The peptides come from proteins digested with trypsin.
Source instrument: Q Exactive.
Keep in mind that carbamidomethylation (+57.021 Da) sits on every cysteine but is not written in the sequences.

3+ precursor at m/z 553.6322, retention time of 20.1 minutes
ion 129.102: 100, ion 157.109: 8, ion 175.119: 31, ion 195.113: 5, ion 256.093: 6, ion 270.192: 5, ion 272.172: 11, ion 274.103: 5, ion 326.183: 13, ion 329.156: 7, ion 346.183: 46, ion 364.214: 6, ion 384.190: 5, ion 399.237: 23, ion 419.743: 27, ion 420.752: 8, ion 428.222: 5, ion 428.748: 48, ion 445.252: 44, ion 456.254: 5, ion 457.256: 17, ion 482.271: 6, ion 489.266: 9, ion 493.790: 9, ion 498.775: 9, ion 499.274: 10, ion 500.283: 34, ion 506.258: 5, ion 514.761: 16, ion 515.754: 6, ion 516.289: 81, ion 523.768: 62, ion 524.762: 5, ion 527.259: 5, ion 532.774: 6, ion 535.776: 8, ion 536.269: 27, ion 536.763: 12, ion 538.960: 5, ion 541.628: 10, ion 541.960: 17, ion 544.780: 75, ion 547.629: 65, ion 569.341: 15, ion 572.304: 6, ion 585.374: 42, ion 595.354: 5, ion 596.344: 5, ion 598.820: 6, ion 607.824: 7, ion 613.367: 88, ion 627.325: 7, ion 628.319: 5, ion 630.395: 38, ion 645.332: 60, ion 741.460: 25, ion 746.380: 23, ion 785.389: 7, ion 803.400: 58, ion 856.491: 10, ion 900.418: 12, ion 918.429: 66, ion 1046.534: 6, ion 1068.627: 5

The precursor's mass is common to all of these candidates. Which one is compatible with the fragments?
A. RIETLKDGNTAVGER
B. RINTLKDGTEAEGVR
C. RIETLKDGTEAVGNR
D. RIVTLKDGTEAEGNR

C; RIETLKDGTEAVGNR. Match counts for b and y ions: 14 for A, 3 for B, 19 for C and 3 for D.

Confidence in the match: 99%
Annotation:
* 175.12 = y1
* 346.18 = y3
* 445.25 = y4
* 516.29 = y5
* 645.33 = y6
* 746.38 = y7
* 803.40 = y8
* 918.43 = y9
* 523.77 = y10^2+
* 270.19 = b2
* 399.24 = b3
* 500.28 = b4
* 613.37 = b5
* 741.46 = b6
* 856.49 = b7
* 428.75 = b7^2+
* 457.26 = b8^2+
* 572.30 = b10^2+
* 607.82 = b11^2+
* 157.11 = y1-18
* 329.16 = y3-17
* 428.22 = y4-17
* 627.33 = y6-18
* 785.39 = y8-18
* 900.42 = y9-18
* 514.76 = y10-18^2+
* 482.27 = b4-18
* 595.35 = b5-18
* 596.34 = b5-17
* 419.74 = b7-18^2+
* 498.78 = b9-18^2+
* 499.27 = b9-17^2+
* 598.82 = b11-18^2+
* 585.37 = a5
* 547.63 = precursor-18^3+
* 256.09 = int. DGT-18
* 274.10 = int. DGT